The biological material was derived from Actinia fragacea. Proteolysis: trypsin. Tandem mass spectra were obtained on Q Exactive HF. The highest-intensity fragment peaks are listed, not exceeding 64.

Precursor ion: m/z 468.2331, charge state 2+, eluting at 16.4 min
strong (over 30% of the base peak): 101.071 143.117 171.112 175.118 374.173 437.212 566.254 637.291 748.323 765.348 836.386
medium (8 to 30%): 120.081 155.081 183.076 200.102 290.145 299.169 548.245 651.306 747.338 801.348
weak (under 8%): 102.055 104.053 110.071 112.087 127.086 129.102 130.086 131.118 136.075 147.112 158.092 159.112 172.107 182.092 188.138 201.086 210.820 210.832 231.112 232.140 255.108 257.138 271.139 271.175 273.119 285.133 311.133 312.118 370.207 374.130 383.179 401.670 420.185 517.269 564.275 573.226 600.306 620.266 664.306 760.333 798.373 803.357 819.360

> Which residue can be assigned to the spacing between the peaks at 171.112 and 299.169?
Gap of 128.057 observed, consistent with residue mass 128.059 for glutamine (Q).

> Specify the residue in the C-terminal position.
Arginine (R)

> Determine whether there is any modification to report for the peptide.
No, none to report.

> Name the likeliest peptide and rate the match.
VAQAEFDR, 99%

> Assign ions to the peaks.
[(175.118, "y1"), (290.145, "y2"), (437.212, "y3"), (566.254, "y4"), (637.291, "y5"), (765.348, "y6"), (383.179, "y6^2"), (836.386, "y7"), (171.112, "b2"), (299.169, "b3"), (370.207, "b4"), (158.092, "y1-NH3"), (273.119, "y2-NH3"), (420.185, "y3-NH3"), (548.245, "y4-H2O"), (620.266, "y5-NH3"), (747.338, "y6-H2O"), (748.323, "y6-NH3"), (374.173, "y6-H2O^2"), (819.360, "y7-NH3"), (143.117, "a2"), (271.175, "a3"), (172.107, "internal AQ-CO"), (183.076, "internal AE-H2O"), (200.102, "internal AQ"), (201.086, "internal AE"), (271.139, "internal AQA"), (101.071, "imm(Q)"), (102.055, "imm(E)"), (112.087, "imm(R-NH3)"), (120.081, "imm(F)")]

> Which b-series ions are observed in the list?
b2, b3 and b4.

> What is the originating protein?
Endophilin-B1-like isoform X1 (LOC116304926, A0A6P8IU63, Actinia tenebrosa), residues 231 to 238.